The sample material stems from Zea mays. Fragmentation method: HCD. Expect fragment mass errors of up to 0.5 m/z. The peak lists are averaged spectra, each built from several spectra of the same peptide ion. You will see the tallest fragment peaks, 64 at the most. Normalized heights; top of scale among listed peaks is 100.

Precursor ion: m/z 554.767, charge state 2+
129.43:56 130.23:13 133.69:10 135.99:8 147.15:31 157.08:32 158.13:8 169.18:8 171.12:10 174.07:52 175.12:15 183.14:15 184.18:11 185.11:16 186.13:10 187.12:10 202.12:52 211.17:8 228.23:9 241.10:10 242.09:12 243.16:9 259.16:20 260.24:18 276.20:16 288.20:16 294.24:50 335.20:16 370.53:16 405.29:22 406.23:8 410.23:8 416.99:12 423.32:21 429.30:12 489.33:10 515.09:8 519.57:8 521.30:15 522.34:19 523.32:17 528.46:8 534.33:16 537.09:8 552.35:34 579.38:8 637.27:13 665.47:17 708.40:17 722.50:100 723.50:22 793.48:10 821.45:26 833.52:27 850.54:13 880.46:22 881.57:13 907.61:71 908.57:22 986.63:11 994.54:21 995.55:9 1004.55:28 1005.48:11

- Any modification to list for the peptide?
  No, there is none to report.

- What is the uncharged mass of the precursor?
  Multiplying (m/z − 1.00728) by 2 gives a neutral mass of 1107.519 Da.

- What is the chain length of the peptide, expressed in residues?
  Peptide length = 10 residues.

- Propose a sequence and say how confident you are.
  NSGQGLEEFK
Assignment confidence: 0.99

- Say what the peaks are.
  - 147.15: y1 +K
- 294.24: y2 +F
- 423.32: y3 +E
- 552.35: y4 +E
- 665.47: y5 +L
- 722.50: y6 +G
- 850.54: y7 +Q
- 907.61: y8 +G
- 994.54: y9 +S
- 202.12: b2 +NS
- 259.16: b3 +G
- 276.20: y2-H2O
- 405.29: y3-H2O
- 534.33: y4-H2O
- 185.11: b2-NH3
- 241.10: b3-H2O
- 242.09: b3-NH3
- 174.07: a2
- 723.50: y6+i
- 908.57: y8+i
- 995.55: y9+i

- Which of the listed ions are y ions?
  y1, y2, y3, y4, y5, y6, y7, y8 and y9.

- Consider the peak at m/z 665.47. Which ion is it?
  m/z 665.47, ion y5, the last 5 residues (LEEFK), charge 1+.